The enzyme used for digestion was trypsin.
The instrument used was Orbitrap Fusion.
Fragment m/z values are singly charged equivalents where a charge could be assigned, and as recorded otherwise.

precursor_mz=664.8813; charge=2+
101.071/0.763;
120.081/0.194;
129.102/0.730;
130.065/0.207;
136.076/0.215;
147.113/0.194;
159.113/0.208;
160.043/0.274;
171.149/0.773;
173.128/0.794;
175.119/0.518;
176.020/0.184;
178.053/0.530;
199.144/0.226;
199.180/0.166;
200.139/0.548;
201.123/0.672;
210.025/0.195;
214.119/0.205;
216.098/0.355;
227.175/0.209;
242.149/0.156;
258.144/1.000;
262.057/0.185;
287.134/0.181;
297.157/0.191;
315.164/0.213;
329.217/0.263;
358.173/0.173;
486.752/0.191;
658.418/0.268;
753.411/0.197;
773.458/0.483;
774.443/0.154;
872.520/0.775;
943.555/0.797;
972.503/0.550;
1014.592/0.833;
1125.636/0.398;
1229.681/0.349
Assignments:
175.119	y1
658.418	y5
773.458	y6
872.520	y7
943.555	y8
1014.592	y9
1229.681	y11
315.164	b3
1125.636	y10-NH3
297.157	b3-H2O
159.113	a2
242.149	internal AAV
287.134	internal SQA
358.173	internal SQAA
101.071	Imm-Q
Top hit: VSQAAVDELLKR
Confidence in the match: 0.99
Molecular formula: C57H101N17O19 | Monoisotopic mass: 1327.7460 Da | Precursor error: +1.6 ppm | Explained intensity: 41% | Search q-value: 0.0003 | Observed mass: 1327.748 Da | Order not shown by the fragments: S2-Q3, E8-K11